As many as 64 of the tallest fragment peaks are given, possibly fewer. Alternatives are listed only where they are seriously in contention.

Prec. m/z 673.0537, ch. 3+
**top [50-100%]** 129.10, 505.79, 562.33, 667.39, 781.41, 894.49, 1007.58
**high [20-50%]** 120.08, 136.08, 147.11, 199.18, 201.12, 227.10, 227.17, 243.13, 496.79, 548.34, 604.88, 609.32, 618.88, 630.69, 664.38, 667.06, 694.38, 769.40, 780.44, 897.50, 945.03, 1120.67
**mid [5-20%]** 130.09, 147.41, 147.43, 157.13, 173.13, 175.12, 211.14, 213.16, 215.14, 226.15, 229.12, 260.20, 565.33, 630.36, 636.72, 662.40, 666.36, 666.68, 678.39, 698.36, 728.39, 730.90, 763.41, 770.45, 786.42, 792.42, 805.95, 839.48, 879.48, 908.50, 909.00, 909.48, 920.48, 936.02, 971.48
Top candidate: KPNWATAKLLLSETGFLK [0.99]
Modifications: none
Chemical formula: C95H153N23O25
Stretches of unproven order: W4-T6, T14-G15
Interpreted peaks: 894.49 (y8), 781.41 (y7), 129.10 (y1-H2O), 667.39 (precursor-H2O+++ M+1), 562.33 (b10++), 505.79 (b9++), 1007.58 (y9), 667.06 (precursor-H2O+++), 147.11 (y1), 618.88 (b11++), 120.08 (Imm-F), 769.40 (b7), 496.79 (b9-H2O++), 945.03 (y17++), 897.50 (b8), 201.12 (int. LS), 199.18 (int. LL-CO), 227.17 (int. LL), 1120.67 (y10), 694.38 (y6), 630.69 (y17+++ M+1), 173.13 (int. LS-CO), 260.20 (y2), 565.33 (y5), 879.48 (b16++), 805.95 (b15++), 130.09 (y1-NH3), 936.02 (b17++), 630.36 (y17+++), 226.15 (b2), 662.40 (b12++), 839.48 (y15++), 698.36 (b6)

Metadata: Experimental condition: run type: standard. For these spectra the fragmentation method was HCD. Material: synthetic peptides.